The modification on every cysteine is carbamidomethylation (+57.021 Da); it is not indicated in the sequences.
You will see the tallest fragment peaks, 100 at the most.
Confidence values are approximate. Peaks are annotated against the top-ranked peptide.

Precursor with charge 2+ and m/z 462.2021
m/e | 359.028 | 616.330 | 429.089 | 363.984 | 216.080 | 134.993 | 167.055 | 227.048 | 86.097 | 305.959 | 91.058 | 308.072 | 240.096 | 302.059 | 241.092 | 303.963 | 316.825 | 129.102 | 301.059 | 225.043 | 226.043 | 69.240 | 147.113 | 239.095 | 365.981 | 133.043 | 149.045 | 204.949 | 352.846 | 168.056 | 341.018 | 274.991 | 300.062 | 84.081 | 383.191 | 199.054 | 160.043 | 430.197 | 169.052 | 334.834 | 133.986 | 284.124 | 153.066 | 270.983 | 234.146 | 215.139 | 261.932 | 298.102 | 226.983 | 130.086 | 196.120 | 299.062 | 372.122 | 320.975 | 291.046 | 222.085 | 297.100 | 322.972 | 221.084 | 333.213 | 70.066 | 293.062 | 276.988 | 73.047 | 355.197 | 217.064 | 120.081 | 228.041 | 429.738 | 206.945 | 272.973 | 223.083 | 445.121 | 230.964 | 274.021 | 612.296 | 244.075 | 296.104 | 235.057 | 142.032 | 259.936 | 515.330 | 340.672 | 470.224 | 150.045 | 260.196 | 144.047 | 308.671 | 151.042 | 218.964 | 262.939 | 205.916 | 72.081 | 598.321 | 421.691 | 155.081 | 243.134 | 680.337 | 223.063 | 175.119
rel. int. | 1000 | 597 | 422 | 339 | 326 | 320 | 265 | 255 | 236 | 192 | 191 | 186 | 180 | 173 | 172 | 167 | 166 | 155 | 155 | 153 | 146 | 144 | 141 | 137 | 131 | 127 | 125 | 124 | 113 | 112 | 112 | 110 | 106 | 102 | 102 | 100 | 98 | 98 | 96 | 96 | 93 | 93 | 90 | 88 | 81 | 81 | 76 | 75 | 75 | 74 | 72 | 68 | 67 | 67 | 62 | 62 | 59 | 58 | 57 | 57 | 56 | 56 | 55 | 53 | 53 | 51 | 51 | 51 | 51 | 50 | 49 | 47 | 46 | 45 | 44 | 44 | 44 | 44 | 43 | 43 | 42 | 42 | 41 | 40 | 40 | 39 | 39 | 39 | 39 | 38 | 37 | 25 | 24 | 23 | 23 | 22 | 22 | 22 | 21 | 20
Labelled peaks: 70.07 immonium P | 72.08 immonium V | 84.08 immonium K-NH3 | 129.10 y1-H2O | 130.09 y1-NH3 | 133.04 a1 | 147.11 y1 | 234.15 y2 | 244.08 b2-CH4SO | 308.07 b2 | 308.67 y6(2+) | 333.21 y3 | 598.32 y6-H2O | 616.33 y6
Peptide call: CM(+15.99)PGEVSK
Match probability: 0.90
Molecular formula: C36H62N10O14S2 | Mass error: +0.9 ppm | Intensity explained: 15% | Bond coverage: 4 of 7 | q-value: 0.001 | Protein match: Nidogen-1 (Nid1, P10493) | Species: Mus musculus | Observed mass: 922.390 Da | Stretches of unproven order: C1-M2, P3-E5

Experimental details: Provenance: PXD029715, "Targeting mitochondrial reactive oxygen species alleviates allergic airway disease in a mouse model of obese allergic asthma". Species in the dataset: Bos taurus and Mus musculus. Experimental condition: material: lung tissue; extract: DCP-Bio1 pull-down of cysteine-sulfenylated proteins. Peptides were generated by digestion with trypsin. The measurements were made on Q Exactive Plus.